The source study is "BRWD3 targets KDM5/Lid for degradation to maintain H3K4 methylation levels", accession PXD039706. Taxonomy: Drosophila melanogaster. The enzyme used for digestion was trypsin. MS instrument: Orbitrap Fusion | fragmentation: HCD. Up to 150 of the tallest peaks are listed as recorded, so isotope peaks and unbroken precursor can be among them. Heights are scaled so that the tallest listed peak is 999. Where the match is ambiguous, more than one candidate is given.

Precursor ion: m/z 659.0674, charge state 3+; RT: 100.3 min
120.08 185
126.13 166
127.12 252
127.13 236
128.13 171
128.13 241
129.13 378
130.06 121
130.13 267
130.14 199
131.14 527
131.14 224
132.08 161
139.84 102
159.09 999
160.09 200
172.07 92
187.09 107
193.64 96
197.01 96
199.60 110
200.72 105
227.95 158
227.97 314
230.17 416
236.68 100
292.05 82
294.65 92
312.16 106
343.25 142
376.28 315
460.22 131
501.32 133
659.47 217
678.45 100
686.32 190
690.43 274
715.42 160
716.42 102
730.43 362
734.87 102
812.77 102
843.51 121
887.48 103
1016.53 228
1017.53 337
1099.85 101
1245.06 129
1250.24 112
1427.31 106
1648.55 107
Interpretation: [+229.1629]-LSATQLTDLLNSLK[+229.1629]
Estimated probability: 90%
Also possible: nothing close
Mods: a TMT 6/10/11-plex tag on the N-terminus and a TMT 6/10/11-plex tag on K14 | Calculated mass: 1974.1767 Da | Precursor mass error: +1.9 ppm | Share of listed intensity explained: 44% | Bonds covered: 6 of 13 | Protein's organism: Drosophila melanogaster | Measured neutral mass: 1974.180 Da | Residues whose order the peaks leave open: S2-A3, T4-Q5, T7-L10, N11-L13
Annotation: reporter ion at 131.14 | whole tag at 230.17 | reporter ion at 129.13 | b5 at 730.43 | y1 at 376.28 | y4 at 690.43 | reporter ion at 130.13 | reporter ion at 127.12 | reporter ion at 128.13 | reporter ion at 127.13 | reporter ion at 131.14 | reporter ion at 130.14 | reporter ion at 128.13 | reporter ion at 126.13 | b1 at 343.25 | b3 at 501.32 | b6 at 843.51